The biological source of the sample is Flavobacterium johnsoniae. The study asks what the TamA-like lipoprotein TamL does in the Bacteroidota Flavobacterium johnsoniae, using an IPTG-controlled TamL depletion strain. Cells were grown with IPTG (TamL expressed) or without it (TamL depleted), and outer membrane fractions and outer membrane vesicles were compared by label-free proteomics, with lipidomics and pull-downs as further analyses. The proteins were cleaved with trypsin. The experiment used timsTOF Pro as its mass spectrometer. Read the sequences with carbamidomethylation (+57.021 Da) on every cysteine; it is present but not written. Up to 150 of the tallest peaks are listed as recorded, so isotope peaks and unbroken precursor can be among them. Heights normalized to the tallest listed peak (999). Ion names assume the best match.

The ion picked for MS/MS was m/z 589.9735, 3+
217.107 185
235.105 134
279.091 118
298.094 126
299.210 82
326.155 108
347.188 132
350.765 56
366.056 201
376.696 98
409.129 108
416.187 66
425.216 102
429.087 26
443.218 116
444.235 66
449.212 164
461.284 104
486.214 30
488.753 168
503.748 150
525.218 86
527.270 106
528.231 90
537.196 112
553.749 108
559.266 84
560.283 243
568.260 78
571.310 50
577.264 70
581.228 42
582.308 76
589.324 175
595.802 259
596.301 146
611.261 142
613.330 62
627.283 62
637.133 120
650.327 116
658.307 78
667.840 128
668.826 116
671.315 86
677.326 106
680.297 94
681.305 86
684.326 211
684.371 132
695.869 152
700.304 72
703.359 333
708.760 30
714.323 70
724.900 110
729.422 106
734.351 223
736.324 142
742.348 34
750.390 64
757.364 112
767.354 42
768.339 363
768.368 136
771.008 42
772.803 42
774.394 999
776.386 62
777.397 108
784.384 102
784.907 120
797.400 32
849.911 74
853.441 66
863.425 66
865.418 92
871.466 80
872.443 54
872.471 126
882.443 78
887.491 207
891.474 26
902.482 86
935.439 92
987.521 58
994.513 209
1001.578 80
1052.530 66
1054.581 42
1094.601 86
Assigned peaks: 347.188 = y3; 703.359 = y6; 774.394 = y7; 887.491 = y8; 444.235 = y8++; 784.384 = y14++; 768.339 = b7; 994.513 = b9; 571.310 = y5-H2O; 757.364 = y7-NH3; 1054.581 = y10-NH3; 695.869 = y13-NH3++; 863.425 = b8-H2O; 488.753 = b9-H2O++; 767.354 = b14-NH3++; 486.214 = NEIE internal; 525.218 = VCHQ internal
Putative IDs:
1. TVCHQAALLANEIEAK, high
Mass error: +0.1 ppm; Cleavages seen: 6 of 15; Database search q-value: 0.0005; Measured neutral mass: 1766.899 Da; Stretches of unproven order: T1-V2, C3-A7, N11-I13, E14-K16